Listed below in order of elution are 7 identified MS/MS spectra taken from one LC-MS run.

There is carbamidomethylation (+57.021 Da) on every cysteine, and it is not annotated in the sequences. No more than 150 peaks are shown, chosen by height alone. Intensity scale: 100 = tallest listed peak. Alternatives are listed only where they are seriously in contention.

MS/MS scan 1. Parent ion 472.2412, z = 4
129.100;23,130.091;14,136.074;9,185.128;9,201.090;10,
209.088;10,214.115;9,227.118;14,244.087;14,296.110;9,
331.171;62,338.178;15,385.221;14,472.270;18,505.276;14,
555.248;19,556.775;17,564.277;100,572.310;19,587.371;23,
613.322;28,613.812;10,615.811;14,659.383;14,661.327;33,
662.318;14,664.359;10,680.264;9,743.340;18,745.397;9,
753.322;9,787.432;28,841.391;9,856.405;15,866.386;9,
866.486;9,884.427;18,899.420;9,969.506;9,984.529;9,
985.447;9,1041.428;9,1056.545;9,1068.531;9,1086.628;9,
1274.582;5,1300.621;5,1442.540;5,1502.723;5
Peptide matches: {"VNKPGERDDTLPPEYR": "90%"}
Fragment assignments:
mz,ion
338.178,y2
564.277,y4
661.327,y5
331.171,y5++
214.115,b2
556.775,b10++
613.322,b11++
856.405,b15++
555.248,int. PGERD
136.074,immonium Y

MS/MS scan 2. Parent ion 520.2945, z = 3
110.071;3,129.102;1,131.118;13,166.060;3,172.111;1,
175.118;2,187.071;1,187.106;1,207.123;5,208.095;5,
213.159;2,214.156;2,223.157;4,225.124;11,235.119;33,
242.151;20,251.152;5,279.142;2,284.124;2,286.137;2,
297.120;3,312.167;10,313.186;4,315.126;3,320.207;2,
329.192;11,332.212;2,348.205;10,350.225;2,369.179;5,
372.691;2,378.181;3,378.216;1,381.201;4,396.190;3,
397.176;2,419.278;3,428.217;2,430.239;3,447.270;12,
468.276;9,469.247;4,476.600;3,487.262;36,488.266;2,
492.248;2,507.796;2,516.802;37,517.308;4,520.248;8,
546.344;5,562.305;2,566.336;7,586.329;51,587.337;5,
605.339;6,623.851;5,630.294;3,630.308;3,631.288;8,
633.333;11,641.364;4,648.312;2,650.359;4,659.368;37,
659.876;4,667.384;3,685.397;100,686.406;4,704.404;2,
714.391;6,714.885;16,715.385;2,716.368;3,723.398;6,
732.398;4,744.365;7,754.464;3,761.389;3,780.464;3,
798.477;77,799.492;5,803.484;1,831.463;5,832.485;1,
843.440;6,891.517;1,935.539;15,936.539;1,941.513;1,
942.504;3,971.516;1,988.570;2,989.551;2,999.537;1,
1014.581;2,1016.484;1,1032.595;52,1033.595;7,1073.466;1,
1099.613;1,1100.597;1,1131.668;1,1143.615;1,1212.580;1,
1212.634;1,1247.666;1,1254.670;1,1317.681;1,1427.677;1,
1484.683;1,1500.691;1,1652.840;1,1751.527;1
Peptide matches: {"LQADVPHIVVGTPGR": "99%"}
Fragment assignments:
mz,ion
175.118,y1
329.192,y3
430.239,y4
487.262,y5
586.329,y6
685.397,y7
798.477,y8
935.539,y9
468.276,y9++
1032.595,y10
516.802,y10++
1131.668,y11
566.336,y11++
623.851,y12++
659.368,y13++
723.398,y14++
242.151,b2
313.186,b3
428.217,b4
761.389,b7
381.201,b7++
312.167,y3-NH3
469.247,y5-H2O
667.384,y7-H2O
780.464,y8-H2O
1014.581,y10-H2O
507.796,y10-H2O++
650.359,y13-H2O++
714.391,y14-H2O++
714.885,y14-NH3++
225.124,b2-NH3
744.365,b7-NH3
372.691,b7-NH3++
214.156,a2
187.071,int. AD
207.123,int. PH-CO
213.159,int. IV
223.157,int. HI-CO
235.119,int. PH
251.152,int. HI
286.137,int. ADV
348.205,int. PHI
447.270,int. VPHI
110.071,immonium H
488.266,y5 M+1
517.308,y10++ M+1
587.337,y6 M+1
686.406,y7 M+1
715.385,y14-NH3++ M+1
936.539,y9 M+1
1033.595,y10 M+1

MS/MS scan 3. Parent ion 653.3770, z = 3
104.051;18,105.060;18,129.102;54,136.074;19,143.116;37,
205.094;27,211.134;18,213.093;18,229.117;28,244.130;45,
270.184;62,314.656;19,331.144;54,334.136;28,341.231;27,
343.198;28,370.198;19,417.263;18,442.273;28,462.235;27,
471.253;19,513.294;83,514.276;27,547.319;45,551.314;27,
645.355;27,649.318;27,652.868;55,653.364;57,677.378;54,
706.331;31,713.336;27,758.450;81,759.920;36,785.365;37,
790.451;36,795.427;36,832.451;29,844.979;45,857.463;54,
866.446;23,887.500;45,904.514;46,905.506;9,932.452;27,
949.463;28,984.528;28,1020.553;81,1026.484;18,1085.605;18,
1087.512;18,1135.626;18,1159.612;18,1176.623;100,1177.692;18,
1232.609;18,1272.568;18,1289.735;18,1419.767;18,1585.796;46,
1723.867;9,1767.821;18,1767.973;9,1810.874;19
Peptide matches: {"VGLVAVDKGVYVLNNKNR": "90%"}
Fragment assignments:
mz,ion
417.263,y3
645.355,y5
1020.553,y8
1176.623,y10
1419.767,y12
759.920,y13++
795.427,y14++
844.979,y15++
270.184,b3
551.314,b11++
514.276,y4-NH3
314.656,y5-NH3++
1159.612,y10-NH3
129.102,a2
343.198,int. VDK
136.074,immonium Y

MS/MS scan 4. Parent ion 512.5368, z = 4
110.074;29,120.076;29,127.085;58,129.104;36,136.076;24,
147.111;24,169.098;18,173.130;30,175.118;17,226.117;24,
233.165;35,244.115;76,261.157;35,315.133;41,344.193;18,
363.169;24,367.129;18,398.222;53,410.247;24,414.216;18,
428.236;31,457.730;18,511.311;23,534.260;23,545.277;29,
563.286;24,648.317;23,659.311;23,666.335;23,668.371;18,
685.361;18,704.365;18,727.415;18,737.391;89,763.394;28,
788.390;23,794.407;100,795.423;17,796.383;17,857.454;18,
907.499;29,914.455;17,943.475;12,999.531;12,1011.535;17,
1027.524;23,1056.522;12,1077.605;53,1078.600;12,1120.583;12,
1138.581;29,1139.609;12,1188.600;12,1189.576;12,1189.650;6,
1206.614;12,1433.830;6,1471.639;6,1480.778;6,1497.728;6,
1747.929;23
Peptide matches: {"LSVNEAVKEGLIGPELHNK": "99%"}
Fragment assignments:
mz,ion
147.111,y1
261.157,y2
398.222,y3
737.391,y6
794.407,y7
907.499,y8
1077.605,y10
1433.830,y13
1747.929,y16
1027.524,b10
129.104,y1-H2O
173.130,a2
110.074,immonium H
1078.600,y10 M+1

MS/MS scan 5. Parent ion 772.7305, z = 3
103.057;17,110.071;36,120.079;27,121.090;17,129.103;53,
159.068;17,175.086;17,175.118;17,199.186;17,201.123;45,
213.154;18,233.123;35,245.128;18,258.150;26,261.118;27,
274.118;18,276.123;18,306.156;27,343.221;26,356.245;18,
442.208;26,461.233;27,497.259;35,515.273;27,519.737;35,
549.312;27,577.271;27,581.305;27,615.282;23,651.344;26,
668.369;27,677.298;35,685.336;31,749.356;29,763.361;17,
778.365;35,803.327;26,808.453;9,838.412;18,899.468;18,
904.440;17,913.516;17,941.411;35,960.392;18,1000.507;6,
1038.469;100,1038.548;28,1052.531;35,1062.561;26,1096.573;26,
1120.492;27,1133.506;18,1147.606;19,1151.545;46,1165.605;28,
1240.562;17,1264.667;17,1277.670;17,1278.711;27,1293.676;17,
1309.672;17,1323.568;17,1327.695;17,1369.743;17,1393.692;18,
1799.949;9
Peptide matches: {"IGFGSFVDKTLLPYTDTNEAK": "90%"}
Fragment assignments:
mz,ion
461.233,y4
677.298,y6
778.365,y7
941.411,y8
1038.469,y9
519.737,y9++
1151.545,y10
1052.531,b10
1165.605,b11
1278.711,b12
129.103,y1-H2O
201.123,y2-NH3
1147.606,b11-H2O
120.079,immonium F

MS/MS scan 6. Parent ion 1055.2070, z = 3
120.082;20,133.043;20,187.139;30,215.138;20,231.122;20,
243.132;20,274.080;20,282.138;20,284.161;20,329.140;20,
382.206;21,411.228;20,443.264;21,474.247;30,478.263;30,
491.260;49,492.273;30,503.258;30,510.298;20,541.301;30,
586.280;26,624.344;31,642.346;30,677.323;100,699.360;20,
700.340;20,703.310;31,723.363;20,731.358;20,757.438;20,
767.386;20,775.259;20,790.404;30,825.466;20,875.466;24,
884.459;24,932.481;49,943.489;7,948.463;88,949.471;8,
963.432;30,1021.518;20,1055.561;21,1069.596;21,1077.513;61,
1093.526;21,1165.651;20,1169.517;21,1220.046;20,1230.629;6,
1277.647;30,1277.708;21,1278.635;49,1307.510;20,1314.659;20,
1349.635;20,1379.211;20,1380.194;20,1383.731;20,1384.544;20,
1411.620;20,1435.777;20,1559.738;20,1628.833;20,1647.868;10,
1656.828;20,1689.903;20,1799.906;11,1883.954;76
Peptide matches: {"TLQGLEIELQSQLSM[Oxidation]KASLEGTLADTQSR": "90%"}
Fragment assignments:
mz,ion
491.260,y4
677.323,y6
790.404,y7
948.463,y9
1077.513,y10
1277.647,y12
1021.518,y28+++
215.138,b2
642.346,b6
884.459,b8
382.206,b4-H2O
624.344,b6-H2O
1435.777,b13-H2O
1379.211,b26-NH3++
949.471,y9 M+1

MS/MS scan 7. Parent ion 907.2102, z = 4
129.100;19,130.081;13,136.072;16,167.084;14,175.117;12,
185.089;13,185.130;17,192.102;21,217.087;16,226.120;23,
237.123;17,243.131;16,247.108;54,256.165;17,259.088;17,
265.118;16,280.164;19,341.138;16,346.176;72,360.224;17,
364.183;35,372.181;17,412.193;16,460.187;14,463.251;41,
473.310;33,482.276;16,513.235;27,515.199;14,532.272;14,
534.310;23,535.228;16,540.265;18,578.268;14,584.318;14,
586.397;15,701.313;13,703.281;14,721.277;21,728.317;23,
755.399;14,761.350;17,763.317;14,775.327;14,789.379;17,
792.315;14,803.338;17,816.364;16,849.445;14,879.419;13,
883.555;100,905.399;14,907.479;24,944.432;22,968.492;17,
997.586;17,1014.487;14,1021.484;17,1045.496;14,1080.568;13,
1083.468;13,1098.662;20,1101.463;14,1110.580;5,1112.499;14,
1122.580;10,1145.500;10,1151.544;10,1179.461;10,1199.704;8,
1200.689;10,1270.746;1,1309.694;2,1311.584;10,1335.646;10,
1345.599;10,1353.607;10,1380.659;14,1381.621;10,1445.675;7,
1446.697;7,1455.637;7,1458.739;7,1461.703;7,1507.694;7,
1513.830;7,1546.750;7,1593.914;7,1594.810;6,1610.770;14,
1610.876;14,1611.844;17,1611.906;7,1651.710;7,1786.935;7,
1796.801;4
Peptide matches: {"YTVVVADTGDFNAIEEYKPQDATTNPSLILAAAK": "90%"}
Fragment assignments:
mz,ion
360.224,y4
473.310,y5
586.397,y6
883.555,y9
997.586,y10
1098.662,y11
1199.704,y12
1270.746,y13
1513.830,y15
1610.876,y16
1080.568,y20++
265.118,b2
364.183,b3
463.251,b4
849.445,b8
1021.484,b10
1353.607,b13
247.108,b2-H2O
346.176,b3-H2O
1335.646,b13-H2O
237.123,a2
256.165,int. LAA
513.235,int. PQDAT

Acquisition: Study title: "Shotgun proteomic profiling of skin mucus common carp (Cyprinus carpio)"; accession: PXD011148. Organism: Cyprinus carpio. The study examines how common carp skin mucus proteins change after exposure to the ciliate parasite Ichthyophthirius multifiliis. Fish were exposed by cohabitation with naturally infected gourami, and their skin mucus was sampled at 1 and 9 days post-exposure, alongside non-exposed controls (3 fish per group). The sample: material: skin mucus; treatment: Ichthyophthirius multifiliis exposure by cohabitation; time: 1 day post-exposure; group: exposed 1 day. Peptides were produced with trypsin as the protease. Analysis was carried out on TripleTOF 5600.